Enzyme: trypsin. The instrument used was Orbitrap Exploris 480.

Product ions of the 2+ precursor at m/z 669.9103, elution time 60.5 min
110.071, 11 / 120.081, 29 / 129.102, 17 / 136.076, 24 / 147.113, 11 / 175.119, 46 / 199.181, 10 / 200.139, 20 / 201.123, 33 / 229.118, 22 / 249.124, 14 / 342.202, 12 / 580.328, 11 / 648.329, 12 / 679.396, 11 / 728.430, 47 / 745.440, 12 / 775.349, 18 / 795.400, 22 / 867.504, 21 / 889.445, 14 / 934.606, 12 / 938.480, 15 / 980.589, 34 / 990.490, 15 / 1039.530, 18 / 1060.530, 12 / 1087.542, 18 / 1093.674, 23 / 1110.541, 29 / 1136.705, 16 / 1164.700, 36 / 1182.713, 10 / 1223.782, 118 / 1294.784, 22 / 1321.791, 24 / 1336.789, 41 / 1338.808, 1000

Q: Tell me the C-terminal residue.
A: Arginine, written R.

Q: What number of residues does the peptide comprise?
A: It has 11 residues.

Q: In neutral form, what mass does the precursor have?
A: 1337.806 Da = 2 × (m/z − 1.00728).

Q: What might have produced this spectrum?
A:
#1 DIIIRPIITER (almost certain, 99%)

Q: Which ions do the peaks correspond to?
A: prec at 1338.808, y(10) at 1223.782, y(6) at 728.430, y(1) at 175.119, b(10) at 1164.700, y(8)-17 at 980.589, a(2) at 201.123, y(9)-17 at 1093.674, b(2) at 229.118, y(7)-17 at 867.504, a(10) at 1136.705, b(3) at 342.202, b(8) at 934.606